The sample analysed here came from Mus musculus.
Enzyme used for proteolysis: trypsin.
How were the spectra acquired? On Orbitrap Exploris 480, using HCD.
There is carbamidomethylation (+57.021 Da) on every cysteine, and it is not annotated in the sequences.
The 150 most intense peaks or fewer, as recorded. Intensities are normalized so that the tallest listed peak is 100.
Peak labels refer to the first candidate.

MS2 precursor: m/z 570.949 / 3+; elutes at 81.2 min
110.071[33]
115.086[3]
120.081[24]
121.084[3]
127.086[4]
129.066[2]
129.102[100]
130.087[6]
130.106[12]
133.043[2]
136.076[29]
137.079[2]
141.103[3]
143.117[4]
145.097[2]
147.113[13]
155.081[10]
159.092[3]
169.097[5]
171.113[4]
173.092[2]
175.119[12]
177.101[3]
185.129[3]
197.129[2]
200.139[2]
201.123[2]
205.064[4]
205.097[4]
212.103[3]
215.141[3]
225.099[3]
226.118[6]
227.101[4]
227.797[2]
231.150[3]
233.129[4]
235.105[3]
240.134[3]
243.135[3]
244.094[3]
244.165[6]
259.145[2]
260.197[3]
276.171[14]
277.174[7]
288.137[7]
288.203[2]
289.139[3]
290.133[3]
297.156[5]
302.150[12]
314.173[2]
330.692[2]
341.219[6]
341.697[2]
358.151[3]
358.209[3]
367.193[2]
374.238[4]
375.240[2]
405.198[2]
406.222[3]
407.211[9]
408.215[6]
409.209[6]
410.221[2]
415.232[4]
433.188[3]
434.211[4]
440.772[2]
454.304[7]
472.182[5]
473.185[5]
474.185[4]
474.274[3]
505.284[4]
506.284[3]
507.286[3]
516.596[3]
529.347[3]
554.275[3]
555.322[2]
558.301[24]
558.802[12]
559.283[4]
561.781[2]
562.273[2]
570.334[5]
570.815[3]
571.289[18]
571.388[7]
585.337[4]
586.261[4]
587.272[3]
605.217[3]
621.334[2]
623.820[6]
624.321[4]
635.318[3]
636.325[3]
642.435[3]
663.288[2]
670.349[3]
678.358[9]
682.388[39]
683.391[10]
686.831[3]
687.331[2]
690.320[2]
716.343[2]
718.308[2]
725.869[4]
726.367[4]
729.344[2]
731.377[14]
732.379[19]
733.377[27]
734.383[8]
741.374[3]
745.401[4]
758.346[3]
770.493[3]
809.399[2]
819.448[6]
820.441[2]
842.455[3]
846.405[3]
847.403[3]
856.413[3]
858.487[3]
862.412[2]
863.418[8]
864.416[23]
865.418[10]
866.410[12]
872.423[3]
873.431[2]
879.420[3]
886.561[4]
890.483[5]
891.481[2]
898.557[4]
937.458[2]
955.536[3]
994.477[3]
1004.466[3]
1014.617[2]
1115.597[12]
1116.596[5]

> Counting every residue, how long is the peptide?
Peptide length = 17 residues.

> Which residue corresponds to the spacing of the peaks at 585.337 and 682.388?
A gap of 97.051 fits proline (P), residue mass 97.053.

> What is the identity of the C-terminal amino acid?
Lysine, written K.

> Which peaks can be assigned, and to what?
Imm-H 110.071 | Imm-F 120.081 | Imm-F 13C 121.084 | y1-H2O 129.102 | y1-NH3 130.087 | y1-H2O 13C 130.106 | Imm-Y 136.076 | Imm-Y 13C 137.079 | y1 147.113 | internal-GGP 212.103 | a2 233.129 | y2 244.165 | internal-PQA 297.156 | internal-PGF 302.150 | y8++ 341.697 | y4 358.209 | y5 415.232 | internal-PGFM 433.188 | y16+++ 516.596 | y12++ 558.301 | y12++ 13C 558.802 | y7 585.337 | y13++ 623.820 | y13++ 13C 624.321 | y8 682.388 | y8 13C 683.391 | y15++ 725.869 | y15++ 13C 726.367 | y9 819.448 | y10 890.483 | y10 13C 891.481 | y12 1115.597 | y12 13C 1116.596

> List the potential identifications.
YPGFMPQAHPGLGGGPK
Estimated probability: 0.99